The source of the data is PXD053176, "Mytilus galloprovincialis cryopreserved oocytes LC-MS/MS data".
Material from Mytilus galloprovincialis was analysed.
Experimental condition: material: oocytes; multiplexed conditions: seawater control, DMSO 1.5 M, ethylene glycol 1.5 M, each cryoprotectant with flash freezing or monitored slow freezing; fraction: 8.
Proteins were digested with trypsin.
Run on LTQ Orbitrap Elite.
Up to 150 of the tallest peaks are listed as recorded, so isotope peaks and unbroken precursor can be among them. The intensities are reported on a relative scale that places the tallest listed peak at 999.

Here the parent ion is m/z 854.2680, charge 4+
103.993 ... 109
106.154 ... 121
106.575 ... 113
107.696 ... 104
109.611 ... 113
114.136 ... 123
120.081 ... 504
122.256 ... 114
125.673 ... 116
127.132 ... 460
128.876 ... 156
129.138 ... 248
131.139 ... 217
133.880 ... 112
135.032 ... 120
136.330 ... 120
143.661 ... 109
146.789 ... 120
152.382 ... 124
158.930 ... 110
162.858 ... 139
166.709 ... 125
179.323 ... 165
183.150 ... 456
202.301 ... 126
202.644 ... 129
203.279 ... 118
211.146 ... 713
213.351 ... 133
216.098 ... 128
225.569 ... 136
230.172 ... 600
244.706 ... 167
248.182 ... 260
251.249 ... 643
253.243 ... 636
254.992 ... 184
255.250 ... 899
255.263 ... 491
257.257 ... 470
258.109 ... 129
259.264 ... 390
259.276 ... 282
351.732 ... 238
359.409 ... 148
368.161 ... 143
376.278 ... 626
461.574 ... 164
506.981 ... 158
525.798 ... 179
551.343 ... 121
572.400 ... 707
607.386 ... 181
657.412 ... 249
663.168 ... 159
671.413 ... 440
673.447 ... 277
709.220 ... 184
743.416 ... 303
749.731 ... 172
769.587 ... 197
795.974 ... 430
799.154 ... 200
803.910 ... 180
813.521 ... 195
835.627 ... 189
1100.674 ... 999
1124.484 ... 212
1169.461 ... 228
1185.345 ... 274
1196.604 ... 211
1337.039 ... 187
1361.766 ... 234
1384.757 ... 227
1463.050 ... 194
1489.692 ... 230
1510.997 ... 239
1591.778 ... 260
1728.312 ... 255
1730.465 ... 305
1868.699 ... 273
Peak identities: y1 +K[TMT6plex] 376.278, y3 +PV 572.400, y4 +T 673.447, b2++ +[TMT6plex]-K[TMT6plex]D 351.732, b6 1100.674, b7++ +L 607.386, b8++ +Q 671.413, F immonium 120.081, intact tag 230.172, reporter ion 127.132, reporter ion 129.138, reporter ion 131.139
Matches:
1. [TMT6plex]-K[TMT6plex]DIIGDLQFTSQPLILSATLQTPVK[TMT6plex] | highly likely, 90%
Bond coverage: 7 of 24
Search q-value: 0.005
Protein match: Vitellinogen open beta-sheet domain-containing protein (MGAL_10B011716, A0A8B6HL13)
Neutral mass: 3413.043 Da
Stretches of unproven order: K1-D2, I3-D6, F9-Q21, P23-V24